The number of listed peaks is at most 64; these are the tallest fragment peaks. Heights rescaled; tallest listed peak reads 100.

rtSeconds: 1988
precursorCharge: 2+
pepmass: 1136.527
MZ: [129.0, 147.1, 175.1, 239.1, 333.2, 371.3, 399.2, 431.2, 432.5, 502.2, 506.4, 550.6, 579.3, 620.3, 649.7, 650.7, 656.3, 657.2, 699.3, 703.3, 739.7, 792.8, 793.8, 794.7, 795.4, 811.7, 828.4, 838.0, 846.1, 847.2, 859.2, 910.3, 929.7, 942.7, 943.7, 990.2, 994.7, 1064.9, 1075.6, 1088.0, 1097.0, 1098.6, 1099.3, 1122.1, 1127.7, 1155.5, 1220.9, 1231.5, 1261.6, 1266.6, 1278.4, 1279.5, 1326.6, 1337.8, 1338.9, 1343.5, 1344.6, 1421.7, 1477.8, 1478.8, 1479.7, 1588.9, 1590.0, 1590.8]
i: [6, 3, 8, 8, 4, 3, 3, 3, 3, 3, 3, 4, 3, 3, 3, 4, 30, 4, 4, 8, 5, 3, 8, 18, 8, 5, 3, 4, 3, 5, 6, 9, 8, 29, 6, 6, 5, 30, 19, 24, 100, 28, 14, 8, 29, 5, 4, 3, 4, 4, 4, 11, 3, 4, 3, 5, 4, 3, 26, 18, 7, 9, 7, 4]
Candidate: SWDSSSPVDRPEPEAASPTTR (probable)
PTMs: none
Elemental formula: C95H146N28O37
Calculated monoisotopic mass: 2271.0404 Da
Cleavages seen: 6 of 20
Taxon: Homo sapiens
Observed mass: 2271.039 Da
Ions assigned: 175.1 [y1], 703.3 [y7], 1155.5 [y11], 656.3 [y12^2+], 942.7 [y18^2+], 1343.5 [b12], 371.3 [b3-H2O], 828.4 [b8-H2O], 1099.3 [b10-H2O], 1326.6 [b12-NH3], 1127.7 [prec-H2O^2+], 1344.6 [b12 isotope]

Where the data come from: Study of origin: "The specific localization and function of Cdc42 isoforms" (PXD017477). The sample was sourced from Homo sapiens. The sample: strain: HEK; material: cell lysate; extract: GFP-Trap immunoprecipitation, on-bead trypsin/LysC digest; time: 2 days after transfection. Proteolysis: trypsin. Tandem mass spectra were obtained on Orbitrap Fusion by means of HCD fragmentation. Fragments were measured at unit resolution, so match them within 0.5 m/z.